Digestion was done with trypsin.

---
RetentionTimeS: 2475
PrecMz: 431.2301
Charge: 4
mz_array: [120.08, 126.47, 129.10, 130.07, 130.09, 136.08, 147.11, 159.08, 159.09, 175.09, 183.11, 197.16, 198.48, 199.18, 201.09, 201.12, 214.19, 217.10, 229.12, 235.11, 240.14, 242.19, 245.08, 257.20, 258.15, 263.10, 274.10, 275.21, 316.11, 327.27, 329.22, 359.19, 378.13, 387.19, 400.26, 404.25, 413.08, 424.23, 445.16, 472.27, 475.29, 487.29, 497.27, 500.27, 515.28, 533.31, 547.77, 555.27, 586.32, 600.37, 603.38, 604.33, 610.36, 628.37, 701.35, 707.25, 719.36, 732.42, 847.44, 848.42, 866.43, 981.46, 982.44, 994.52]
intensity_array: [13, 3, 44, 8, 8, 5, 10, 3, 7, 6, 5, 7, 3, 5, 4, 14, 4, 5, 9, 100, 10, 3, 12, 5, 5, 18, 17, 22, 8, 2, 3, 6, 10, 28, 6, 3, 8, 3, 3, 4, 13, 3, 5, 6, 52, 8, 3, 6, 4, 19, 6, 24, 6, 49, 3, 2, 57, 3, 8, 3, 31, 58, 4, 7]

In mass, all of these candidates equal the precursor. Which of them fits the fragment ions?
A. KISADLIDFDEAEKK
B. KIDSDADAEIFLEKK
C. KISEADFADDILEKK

Final answer: A, KISADLIDFDEAEKK.

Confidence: 99%
Interpreted peaks: y1-H2O = 129.10, y1-NH3 = 130.09, y1 = 147.11, int(SA) = 159.08, int(IS-H2O) = 183.11, int(EA) = 201.09, int(IS) = 201.12, a2 = 214.19, int(DL) = 229.12, int(DF-CO) = 235.11, b2 = 242.19, int(DE) = 245.08, y2-H2O = 257.20, b5²⁺ = 258.15, int(DF) = 263.10, int(SAD) = 274.10, y2 = 275.21, int(DEA) = 316.11, b3 = 329.22, int(DFD) = 378.13, int(ISAD) = 387.19, b4 = 400.26, y3 = 404.25, int(DEAE) = 445.16, y4 = 475.29, a5 = 487.29, b5-H2O = 497.27, b5 = 515.28, y9²⁺ = 547.77, y5-H2O = 586.32, a6 = 600.37, y5 = 604.33, b6-H2O = 610.36, b6 = 628.37, y6-H2O = 701.35, y6 = 719.36, y7-H2O = 848.42, y7 = 866.43, y8 = 981.46